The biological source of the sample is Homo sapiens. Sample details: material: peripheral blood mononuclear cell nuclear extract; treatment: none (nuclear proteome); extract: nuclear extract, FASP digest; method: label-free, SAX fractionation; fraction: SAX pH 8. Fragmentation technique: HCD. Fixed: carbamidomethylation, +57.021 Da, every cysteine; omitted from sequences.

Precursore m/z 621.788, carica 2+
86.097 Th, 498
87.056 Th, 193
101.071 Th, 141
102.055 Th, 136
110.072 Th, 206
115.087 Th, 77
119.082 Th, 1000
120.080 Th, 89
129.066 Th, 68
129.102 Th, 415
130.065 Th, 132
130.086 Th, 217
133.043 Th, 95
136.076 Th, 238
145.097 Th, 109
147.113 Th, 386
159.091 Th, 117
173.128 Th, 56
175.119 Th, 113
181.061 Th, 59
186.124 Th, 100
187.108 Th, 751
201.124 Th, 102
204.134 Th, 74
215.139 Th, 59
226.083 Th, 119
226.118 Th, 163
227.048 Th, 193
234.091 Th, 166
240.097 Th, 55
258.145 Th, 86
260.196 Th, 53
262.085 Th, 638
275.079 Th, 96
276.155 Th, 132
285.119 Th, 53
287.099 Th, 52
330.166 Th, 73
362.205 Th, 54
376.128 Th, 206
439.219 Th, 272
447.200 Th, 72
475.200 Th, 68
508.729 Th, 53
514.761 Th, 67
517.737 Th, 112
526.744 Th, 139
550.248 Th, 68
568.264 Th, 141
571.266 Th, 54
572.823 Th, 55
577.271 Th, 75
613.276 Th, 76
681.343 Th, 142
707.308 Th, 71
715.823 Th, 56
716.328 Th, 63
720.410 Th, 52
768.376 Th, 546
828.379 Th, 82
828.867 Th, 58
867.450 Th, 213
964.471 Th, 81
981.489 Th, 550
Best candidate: TCNVSLEYEK
Probability correct: 0.99
PTMs: only the fixed ones
Formula: C52H83N13O20S
Calculated mass: 1241.5598 Da
Intensity explained: 63%
Protein's organism: Homo sapiens
Neutral mass: 1241.561 Da
Stretches of unproven order: none
Peak annotations: 147.113 is y1; 276.155 is y2; 439.219 is y3; 568.264 is y4; 681.343 is y5; 768.376 is y6; 867.450 is y7; 981.489 is y8; 571.266 is y9(2+); 262.085 is b2; 376.128 is b3; 475.200 is b4; 129.102 is y1-H2O; 130.086 is y1-NH3; 258.145 is y2-H2O; 550.248 is y4-H2O; 964.471 is y8-NH3; 234.091 is a2; 447.200 is a4; 613.276 is parent-NH3(2+); 173.128 is int. SL-CO; 187.108 is int. VS; 201.124 is int. SL; 275.079 is int. CN; 330.166 is int. SLE; 86.097 is imm. L/I; 87.056 is imm. N; 102.055 is imm. E; 133.043 is imm. C(cam); 136.076 is imm. Y